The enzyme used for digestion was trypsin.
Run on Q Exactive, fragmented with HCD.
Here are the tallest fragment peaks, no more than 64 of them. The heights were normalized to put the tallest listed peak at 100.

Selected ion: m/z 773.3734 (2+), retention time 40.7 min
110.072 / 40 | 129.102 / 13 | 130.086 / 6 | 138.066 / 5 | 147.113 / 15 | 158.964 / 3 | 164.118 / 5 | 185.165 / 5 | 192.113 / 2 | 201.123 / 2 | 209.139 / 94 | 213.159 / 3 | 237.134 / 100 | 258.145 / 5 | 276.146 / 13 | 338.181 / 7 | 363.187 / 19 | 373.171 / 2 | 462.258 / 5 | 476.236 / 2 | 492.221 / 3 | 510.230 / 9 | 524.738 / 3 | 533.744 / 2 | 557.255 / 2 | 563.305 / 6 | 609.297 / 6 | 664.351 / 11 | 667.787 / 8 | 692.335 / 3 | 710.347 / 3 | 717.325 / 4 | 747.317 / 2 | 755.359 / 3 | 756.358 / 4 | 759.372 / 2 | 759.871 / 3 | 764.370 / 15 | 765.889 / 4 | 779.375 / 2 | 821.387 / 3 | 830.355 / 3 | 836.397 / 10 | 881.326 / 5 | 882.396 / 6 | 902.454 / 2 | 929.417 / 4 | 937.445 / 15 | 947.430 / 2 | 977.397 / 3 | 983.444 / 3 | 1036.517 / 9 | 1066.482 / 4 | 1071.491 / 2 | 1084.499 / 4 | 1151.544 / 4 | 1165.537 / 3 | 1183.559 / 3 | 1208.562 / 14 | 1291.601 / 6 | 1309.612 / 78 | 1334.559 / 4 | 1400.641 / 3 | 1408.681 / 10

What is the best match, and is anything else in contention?
#1 HVTGDVTGDTTVSEK (0.99)

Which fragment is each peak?
110.072 [Imm-H]; 129.102 [y1-H2O]; 130.086 [y1-NH3]; 147.113 [y1]; 201.123 [internal VT]; 209.139 [a2]; 237.134 [b2]; 258.145 [y2-H2O]; 338.181 [b3]; 363.187 [y3]; 373.171 [internal VTGD]; 462.258 [y4]; 492.221 [b10 2+]; 510.230 [b5]; 533.744 [b11-H2O 2+]; 563.305 [y5]; 609.297 [b6]; 664.351 [y6]; 692.335 [b7-H2O]; 710.347 [b7]; 764.370 [precursor-H2O 2+]; 779.375 [y7]; 836.397 [y8]; 882.396 [b9]; 937.445 [y9]; 983.444 [b10]; 1036.517 [y10]; 1066.482 [b11-H2O]; 1084.499 [b11]; 1151.544 [y11]; 1165.537 [b12-H2O]; 1183.559 [b12]; 1208.562 [y12]; 1291.601 [y13-H2O]; 1309.612 [y13]; 1408.681 [y14]

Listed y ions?
y1, y3, y4, y5, y6, y7, y8, y9, y10, y11, y12, y13 and y14.

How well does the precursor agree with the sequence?
The m/z calculates to 773.3732, so the error is +0.3 ppm.

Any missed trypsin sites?
There are none.